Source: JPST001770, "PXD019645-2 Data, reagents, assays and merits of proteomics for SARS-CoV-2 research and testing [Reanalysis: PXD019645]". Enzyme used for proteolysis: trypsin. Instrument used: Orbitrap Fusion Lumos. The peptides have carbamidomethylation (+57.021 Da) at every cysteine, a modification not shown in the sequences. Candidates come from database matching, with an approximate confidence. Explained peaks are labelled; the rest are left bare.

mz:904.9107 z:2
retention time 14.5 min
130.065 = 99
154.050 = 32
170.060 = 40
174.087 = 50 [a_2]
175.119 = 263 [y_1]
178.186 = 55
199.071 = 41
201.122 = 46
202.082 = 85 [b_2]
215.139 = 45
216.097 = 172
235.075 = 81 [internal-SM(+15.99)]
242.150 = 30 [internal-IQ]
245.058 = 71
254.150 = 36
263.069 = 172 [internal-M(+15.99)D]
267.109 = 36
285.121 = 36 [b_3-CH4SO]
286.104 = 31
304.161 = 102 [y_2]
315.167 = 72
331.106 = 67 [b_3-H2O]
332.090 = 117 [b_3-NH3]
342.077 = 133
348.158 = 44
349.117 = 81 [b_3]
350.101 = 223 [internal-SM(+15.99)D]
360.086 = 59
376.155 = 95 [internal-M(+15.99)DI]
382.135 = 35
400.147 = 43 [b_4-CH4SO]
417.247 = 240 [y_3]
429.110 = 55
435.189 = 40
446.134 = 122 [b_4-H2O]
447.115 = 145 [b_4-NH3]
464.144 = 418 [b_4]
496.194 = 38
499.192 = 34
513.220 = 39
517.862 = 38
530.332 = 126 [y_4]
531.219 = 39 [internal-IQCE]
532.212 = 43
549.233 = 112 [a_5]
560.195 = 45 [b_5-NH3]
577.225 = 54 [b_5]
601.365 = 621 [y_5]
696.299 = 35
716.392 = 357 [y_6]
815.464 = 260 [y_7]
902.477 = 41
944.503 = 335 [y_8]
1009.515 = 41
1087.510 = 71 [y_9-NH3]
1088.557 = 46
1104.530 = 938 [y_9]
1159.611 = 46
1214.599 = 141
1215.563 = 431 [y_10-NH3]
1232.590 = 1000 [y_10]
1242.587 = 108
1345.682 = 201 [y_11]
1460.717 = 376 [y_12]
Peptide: NSM(+15.99)DIQCEVDALLER [almost certain, 99%]
Mass error: -0.7 ppm; Cleavages seen: 13 of 14; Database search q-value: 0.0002; Residues whose order the peaks leave open: N1-S2